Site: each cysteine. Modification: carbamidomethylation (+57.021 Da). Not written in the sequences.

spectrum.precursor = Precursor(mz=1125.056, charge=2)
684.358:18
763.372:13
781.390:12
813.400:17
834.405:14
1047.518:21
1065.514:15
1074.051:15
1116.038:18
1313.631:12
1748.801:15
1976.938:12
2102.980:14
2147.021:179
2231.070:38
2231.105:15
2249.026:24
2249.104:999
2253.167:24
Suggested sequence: NISDTHLFVFIHGGSFTGGDK 0.60
Measured neutral mass: 2248.097 Da
Fragment assignments:
684.358:18 "unassigned"
763.372:13 "b7-H2O"
781.390:12 "b7"
813.400:17 "b15++"
834.405:14 "unassigned"
1047.518:21 "unassigned"
1065.514:15 "unassigned"
1074.051:15 "unassigned"
1116.038:18 "prec-H2O++"
1313.631:12 "unassigned"
1748.801:15 "unassigned"
1976.938:12 "unassigned"
2102.980:14 "b20"
2147.021:179 "unassigned"
2231.070:38 "unassigned"
2231.105:15 "unassigned"
2249.026:24 "unassigned"
2249.104:999 "prec"
2253.167:24 "unassigned"

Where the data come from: This sample is of Chryseobacterium nematophagum origin. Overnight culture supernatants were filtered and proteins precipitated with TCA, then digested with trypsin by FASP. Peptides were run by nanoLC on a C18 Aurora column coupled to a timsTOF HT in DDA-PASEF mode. Sample conditions: material: culture supernatant (secreted proteins); genotype: wild type; time: overnight culture; extract: TCA precipitation. Digestion of the proteins employed trypsin. Tandem mass spectra were obtained on timsTOF HT.